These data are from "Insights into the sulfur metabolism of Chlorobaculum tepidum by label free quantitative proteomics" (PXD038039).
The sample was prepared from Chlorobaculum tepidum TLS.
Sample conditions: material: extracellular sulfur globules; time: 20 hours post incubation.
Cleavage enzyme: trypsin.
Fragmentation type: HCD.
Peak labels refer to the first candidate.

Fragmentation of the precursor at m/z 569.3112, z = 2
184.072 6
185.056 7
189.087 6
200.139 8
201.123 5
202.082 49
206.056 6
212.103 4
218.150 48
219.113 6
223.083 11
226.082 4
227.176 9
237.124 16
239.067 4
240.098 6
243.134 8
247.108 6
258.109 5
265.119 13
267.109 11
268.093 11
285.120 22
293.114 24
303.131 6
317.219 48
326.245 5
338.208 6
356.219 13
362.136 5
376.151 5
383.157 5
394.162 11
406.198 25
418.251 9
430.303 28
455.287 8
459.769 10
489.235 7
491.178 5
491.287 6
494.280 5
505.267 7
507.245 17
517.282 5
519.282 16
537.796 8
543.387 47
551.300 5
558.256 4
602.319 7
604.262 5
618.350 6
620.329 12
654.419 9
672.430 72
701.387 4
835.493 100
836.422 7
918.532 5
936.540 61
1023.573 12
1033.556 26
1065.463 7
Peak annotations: 184.07 b2-H2O+ | 185.06 b2-NH3+ | 189.09 int(ST) | 200.14 y2-H2O+ | 201.12 y2-NH3+ | 202.08 b2+ | 218.15 y2+ | 227.18 int(LL) | 237.12 int(TY-CO) | 243.13 int(EL) | 247.11 int(TY-H2O) | 265.12 int(TY) | 285.12 b3-H2O+ | 293.11 int(YE) | 303.13 b3+ | 317.22 y3+ | 326.25 int(LLV) | 338.21 int(ELL-H2O) | 356.22 int(ELL) | 376.15 int(TYE-H2O) | 394.16 int(TYE) | 406.20 int(YEL) | 418.25 y7++ | 430.30 y4+ | 455.29 int(ELLV) | 459.77 y8-H2O++ | 507.25 int(TYEL) | 519.28 int(YELL) | 543.39 y5+ | 654.42 y6-H2O+ | 672.43 y6+ | 835.49 y7+ | 918.53 y8-H2O+ | 936.54 y8+ | 1023.57 y9+
First choice: NSTYELLVAK
Estimated confidence: very strong
Modified residues: none; Elemental formula: C51H84N12O17; Monoisotopic mass: 1136.6077 Da; Precursor mass error: +0.1 ppm; Matched intensity: 78%; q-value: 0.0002; Organism: Chlorobaculum tepidum; Neutral mass: 1136.608 Da